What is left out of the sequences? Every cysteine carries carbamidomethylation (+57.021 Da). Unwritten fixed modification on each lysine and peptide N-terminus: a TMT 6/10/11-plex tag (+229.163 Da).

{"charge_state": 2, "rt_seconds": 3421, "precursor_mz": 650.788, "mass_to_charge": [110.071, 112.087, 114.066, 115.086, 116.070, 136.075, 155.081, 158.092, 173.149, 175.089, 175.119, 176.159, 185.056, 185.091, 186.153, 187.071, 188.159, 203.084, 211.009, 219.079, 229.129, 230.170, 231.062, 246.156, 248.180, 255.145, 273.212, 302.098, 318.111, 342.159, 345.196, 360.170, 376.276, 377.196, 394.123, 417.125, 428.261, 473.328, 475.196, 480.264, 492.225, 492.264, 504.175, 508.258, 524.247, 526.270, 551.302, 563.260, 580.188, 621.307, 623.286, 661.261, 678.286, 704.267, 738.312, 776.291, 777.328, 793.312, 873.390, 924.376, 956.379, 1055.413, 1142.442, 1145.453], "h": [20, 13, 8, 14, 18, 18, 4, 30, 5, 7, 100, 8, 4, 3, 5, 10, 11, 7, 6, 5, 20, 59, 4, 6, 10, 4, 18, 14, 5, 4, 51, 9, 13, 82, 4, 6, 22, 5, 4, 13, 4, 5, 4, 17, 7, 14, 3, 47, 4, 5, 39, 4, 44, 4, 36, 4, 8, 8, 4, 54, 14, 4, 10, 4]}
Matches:
1. DYN(deam)DADMAR (high, 99%)
Molecular formula: C50[13C]4H82N13[15N]O21S
Calculated monoisotopic mass: 1299.5604 Da
Explained intensity: 74%
Bonds covered: 8 of 8
Organism: Homo sapiens
Precursor neutral mass: 1299.561 Da
Assignments:
y1	175.119
y3	377.196
whole tag	230.170
b6	924.376
b1	345.196
y5	563.260
y6	678.286
b3	623.286
b4	738.312
y1-NH3	158.092
y2-NH3	229.129
imm Y	136.075
b2	508.258
internal N(deam)DA	302.098
y8	956.379
imm R-NH3	112.087
a2	480.264
internal DA	187.071
y3-NH3	360.170
y7	793.312
internal MA-CO	175.089
internal MA	203.084
internal N(deam)DAD	417.125
y2	246.156
internal ADM	318.111
y4-NH3	475.196
y4	492.225
internal N(deam)D	231.062
b7	1055.413
internal YN(deam)D	394.123
y6-NH3	661.261
y7-NH3	776.291

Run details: Species of origin: Homo sapiens. Conditions of this sample: strain: MIA PaCa-2; material: cells. The protein sample was treated with trypsin for digestion. Spectra were acquired on Q Exactive.